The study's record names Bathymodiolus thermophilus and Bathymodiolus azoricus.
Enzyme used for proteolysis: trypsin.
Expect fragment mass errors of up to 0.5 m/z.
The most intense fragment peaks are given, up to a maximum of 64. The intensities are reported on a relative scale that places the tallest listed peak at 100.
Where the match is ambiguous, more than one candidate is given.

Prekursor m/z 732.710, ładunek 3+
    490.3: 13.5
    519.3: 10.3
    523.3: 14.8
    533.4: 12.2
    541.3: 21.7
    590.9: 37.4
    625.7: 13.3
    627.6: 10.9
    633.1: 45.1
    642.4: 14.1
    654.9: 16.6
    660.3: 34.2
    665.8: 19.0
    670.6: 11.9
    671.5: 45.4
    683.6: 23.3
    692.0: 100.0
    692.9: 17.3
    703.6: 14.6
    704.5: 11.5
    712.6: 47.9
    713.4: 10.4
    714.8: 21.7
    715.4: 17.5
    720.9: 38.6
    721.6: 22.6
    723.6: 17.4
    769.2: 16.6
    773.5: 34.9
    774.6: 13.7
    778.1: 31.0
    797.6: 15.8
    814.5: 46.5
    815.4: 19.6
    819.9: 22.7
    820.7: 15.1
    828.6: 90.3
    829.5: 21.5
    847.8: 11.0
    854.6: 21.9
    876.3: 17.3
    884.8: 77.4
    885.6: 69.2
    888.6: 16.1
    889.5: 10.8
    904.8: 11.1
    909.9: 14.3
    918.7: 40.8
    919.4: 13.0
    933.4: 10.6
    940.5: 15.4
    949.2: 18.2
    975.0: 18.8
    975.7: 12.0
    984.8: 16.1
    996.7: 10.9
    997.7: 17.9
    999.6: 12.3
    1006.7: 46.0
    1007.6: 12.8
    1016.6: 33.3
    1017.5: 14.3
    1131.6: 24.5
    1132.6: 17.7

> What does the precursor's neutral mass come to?
Applying (m/z − 1.00728) × 3 yields 2195.108 Da.

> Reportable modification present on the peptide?
Modifications to report: none.

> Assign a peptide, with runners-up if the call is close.
ALDKLTGDNHDQDIGIEITK, 99%

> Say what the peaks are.
490.3 -> y4 | 523.3 -> b5-18 | 533.4 -> b10^2 | 541.3 -> b5 | 590.9 -> b11^2 | 633.1 -> y17^3 | 642.4 -> b6 | 654.9 -> b12^2 | 660.3 -> y6 | 671.5 -> y18^3 or a7 | 692.0 -> y12^2 | 712.6 -> b13^2 | 769.2 -> b14^2 or y14-18^2 | 773.5 -> y7 | 774.6 -> y7 isotope | 778.1 -> y14^2 | 797.6 -> b15^2 | 814.5 -> b8 | 815.4 -> b8 isotope | 828.6 -> y15^2 | 884.8 -> y16^2 | 888.6 -> y8 | 889.5 -> y8 isotope | 918.7 -> b17^2 | 949.2 -> y17^2 | 975.0 -> b18^2 | 999.6 -> y9-17 | 1006.7 -> y18^2 | 1016.6 -> y9 | 1017.5 -> y9 isotope | 1131.6 -> y10 | 1132.6 -> y10 isotope

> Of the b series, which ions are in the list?
b5, b6, b8, b10, b11, b12, b13, b15, b17 and b18.

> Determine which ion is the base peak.
The signal at m/z 692.0 corresponds to y12^2, namely the last 12 residues (NHDQDIGIEITK), charge 2+.

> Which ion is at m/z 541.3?
At m/z 541.3: b5, corresponding to the first 5 residues (ALDKL), charge 1+.

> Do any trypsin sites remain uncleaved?
Cleavage did not occur after K4; the total is 1.